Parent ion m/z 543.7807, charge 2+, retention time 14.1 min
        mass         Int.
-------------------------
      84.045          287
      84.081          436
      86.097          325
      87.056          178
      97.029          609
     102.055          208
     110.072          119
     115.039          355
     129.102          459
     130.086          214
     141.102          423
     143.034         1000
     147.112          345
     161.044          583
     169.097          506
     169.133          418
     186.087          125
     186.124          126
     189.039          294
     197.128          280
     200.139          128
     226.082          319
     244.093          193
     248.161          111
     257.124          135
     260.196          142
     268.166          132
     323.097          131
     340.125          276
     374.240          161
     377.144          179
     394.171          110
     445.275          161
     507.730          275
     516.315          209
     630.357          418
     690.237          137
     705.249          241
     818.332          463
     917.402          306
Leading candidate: ENNVNAANLK (0.99)
Molecular formula: C44H75N15O17
Theoretical neutral mass: 1085.5465 Da
Precursor mass error: +0.3 ppm
Matched intensity: 39%
Neutral mass: 1085.547 Da
Marked peaks:
| m/z | ion |
|---|---|
| 84.045 | E-H2O immonium |
| 84.081 | K-NH3 immonium |
| 86.097 | L/I immonium |
| 87.056 | N immonium |
| 102.055 | a1 |
| 129.102 | y1-H2O |
| 130.086 | y1-NH3 |
| 147.112 | y1 |
| 226.082 | b2-H2O |
| 244.093 | b2 |
| 257.124 | NAA internal |
| 260.196 | y2 |
| 340.125 | b3-H2O |
| 374.240 | y3 |
| 445.275 | y4 |
| 516.315 | y5 |
| 630.357 | y6 |

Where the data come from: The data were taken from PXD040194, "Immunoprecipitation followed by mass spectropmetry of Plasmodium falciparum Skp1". Sample from Plasmodium falciparum 3D7. enzyme=trypsin. Precursors were fragmented using HCD; instrument: Q Exactive HF.